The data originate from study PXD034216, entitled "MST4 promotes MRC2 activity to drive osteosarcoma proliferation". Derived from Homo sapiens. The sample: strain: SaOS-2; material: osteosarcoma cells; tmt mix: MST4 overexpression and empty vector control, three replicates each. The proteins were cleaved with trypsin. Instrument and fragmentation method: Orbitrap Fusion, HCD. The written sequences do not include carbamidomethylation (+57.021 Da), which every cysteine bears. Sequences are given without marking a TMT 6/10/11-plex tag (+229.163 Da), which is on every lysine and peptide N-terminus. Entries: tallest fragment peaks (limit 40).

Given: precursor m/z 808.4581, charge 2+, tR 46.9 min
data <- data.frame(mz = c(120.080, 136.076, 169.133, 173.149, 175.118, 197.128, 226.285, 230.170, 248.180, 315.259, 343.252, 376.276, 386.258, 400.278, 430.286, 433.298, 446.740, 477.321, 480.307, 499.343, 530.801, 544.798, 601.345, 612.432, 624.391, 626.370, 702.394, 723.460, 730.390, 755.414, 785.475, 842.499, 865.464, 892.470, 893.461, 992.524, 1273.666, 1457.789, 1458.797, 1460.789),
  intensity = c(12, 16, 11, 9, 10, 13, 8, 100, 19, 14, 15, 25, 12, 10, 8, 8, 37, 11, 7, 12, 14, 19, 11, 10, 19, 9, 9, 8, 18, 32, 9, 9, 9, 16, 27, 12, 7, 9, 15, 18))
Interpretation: LSGNEYVFTK, probability 99%
PTMs: only the fixed ones
Error: -0.4 ppm
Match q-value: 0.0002
Organism: Homo sapiens
Measured neutral mass: 1614.902 Da
Order not fixed by the main ion series: G3-N4
Fragment annotation: [(120.080, "Imm-F"), (136.076, "Imm-Y"), (230.170, "whole tag"), (315.259, "a1+"), (343.252, "b1+"), (376.276, "y1+"), (430.286, "b2+"), (477.321, "y2+"), (601.345, "b4+"), (624.391, "y3+"), (702.394, "a5+"), (723.460, "y4+"), (730.390, "b5+"), (865.464, "a6+"), (893.461, "b6+"), (992.524, "b7+"), (1273.666, "y9+")]